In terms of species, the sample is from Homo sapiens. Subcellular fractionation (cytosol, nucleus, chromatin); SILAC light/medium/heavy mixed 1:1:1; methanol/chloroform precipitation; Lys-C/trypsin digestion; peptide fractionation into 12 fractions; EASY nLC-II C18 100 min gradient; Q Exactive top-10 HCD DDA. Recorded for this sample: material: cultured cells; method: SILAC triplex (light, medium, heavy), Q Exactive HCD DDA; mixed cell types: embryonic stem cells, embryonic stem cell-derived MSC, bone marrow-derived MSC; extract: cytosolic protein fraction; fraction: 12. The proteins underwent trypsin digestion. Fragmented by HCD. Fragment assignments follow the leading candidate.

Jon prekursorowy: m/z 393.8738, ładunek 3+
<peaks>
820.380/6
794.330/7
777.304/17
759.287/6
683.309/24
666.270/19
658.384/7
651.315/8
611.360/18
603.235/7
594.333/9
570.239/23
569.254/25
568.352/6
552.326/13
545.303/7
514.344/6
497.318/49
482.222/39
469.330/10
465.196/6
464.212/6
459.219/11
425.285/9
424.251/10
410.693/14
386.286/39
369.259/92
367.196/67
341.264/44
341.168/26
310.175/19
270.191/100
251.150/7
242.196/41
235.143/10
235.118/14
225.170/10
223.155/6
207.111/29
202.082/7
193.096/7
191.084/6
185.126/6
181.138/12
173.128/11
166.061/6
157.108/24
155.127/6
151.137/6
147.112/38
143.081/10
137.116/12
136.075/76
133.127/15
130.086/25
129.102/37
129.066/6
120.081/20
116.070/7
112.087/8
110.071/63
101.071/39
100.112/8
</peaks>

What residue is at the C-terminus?
Lysine (K)

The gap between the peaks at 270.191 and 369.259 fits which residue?
They sit 99.068 apart, and that matches valine (V) (residue mass 99.068).

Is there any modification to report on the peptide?
Yes; deamidation on N7.

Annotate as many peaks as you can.
147.112	y1+
310.175	y2+
367.196	y3+
482.222	y4+
569.254	y5+
270.191	b2+
369.259	b3+
497.318	b4+
611.360	b5+
129.102	y1-H2O+
130.086	y1-NH3+
464.212	y4-H2O+
465.196	y4-NH3+
666.270	y6-NH3+
794.330	y7-NH3+
594.333	b5-NH3+
242.196	a2+
341.264	a3+
202.082	internal NS
101.071	Q immonium
112.087	R-NH3 immonium
136.075	Y immonium

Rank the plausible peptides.
RIVQNSN[Deamidated]GYK
Confidence: 99%

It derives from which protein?
UDP-glucose 6-dehydrogenase (UGDH, O60701), residues 115 to 124.

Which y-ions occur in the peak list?
y1, y2, y3, y4 and y5.

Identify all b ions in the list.
b2, b3, b4 and b5.

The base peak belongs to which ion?
At m/z 270.191 the ion is b2+, which denotes the first 2 residues (RI), charge 1+.